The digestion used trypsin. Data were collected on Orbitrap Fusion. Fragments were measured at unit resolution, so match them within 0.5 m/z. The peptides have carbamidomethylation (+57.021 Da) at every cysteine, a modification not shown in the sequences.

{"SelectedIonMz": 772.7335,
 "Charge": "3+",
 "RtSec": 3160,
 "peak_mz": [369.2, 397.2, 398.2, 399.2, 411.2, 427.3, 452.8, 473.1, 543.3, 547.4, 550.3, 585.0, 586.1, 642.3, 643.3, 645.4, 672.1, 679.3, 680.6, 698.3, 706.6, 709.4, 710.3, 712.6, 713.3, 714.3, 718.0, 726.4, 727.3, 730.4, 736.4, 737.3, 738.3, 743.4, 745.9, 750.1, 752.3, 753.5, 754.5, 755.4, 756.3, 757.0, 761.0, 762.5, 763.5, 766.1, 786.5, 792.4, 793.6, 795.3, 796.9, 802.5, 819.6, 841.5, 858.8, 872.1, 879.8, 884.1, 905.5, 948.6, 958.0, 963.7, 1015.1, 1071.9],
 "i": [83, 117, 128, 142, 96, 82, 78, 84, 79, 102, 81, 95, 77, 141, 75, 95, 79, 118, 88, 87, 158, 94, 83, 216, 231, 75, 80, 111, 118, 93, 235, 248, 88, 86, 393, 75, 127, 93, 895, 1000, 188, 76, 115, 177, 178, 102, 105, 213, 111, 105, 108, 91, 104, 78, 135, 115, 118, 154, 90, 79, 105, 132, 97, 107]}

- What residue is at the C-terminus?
  R, arginine.

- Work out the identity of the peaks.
    550.3 y4
  679.3 y5
  792.4 y6
  905.5 y7
  766.1 y12++
  879.8 y14++
  672.1 b6
  786.5 b7
  585.0 b10++
  706.6 b12++
  819.6 b14++
  884.1 b15++
  1015.1 b17++
  757.0 y12-H2O++
  948.6 b16-H2O++
  793.6 y6 isotope

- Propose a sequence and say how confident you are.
  KVDSELNPVWNEILEFDLR
Confidence: 99%
Other contenders: n/a

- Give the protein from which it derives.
  Myoferlin (MYOF, A0A9L0RZW6), residues 71 to 89.

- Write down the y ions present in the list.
  y4, y5, y6, y7, y12 and y14.

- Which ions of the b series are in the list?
  b6, b7, b10, b12, b14, b15 and b17.

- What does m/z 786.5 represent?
  The peak at m/z 786.5 is the ion b7, which here means the first 7 residues (KVDSELN), charge 1+.